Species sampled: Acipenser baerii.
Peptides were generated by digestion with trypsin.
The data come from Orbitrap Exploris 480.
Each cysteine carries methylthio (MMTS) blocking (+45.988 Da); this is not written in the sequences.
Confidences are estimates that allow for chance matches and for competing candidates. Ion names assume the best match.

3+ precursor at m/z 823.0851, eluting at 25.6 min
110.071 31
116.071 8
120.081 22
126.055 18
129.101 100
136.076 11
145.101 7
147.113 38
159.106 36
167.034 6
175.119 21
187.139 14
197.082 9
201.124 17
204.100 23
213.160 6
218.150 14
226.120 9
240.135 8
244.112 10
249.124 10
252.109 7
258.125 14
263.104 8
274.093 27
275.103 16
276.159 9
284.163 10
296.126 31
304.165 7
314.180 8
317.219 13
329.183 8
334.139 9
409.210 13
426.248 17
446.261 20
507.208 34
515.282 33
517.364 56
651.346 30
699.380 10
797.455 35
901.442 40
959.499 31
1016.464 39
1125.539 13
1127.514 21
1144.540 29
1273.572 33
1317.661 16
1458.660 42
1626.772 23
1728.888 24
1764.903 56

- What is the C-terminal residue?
  Lysine (K).

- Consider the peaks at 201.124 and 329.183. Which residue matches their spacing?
  The observed gap, 128.059, agrees with the residue mass of glutamine (Q), 128.059.

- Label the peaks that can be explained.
  - y1, 147.113
- y3, 409.210
- y6, 651.346
- y8, 901.442
- y9, 1016.464
- y10, 1144.540
- y11, 1273.572
- y13, 1458.660
- b2, 201.124
- b3, 329.183
- b8, 797.455
- y1-H2O, 129.101
- y10-NH3, 1127.514
- internal PSV, 284.163
- internal QGK, 314.180
- imm F, 120.081
- imm Y, 136.076

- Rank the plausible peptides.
  1) SLQGKPSVVLGQEQDSYGGKFDK | 99%

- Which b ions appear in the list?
  b2, b3 and b8.

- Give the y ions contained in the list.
  y1, y3, y6, y8, y9, y10, y11 and y13.

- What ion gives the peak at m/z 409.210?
  m/z 409.210, ion y3, the last 3 residues (FDK), charge 1+.

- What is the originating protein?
  Pentraxin family member (EOD39_13705, A0A662YMV0, Acipenser ruthenus), residues 144 to 166; number of other genes with the same peptide: 1.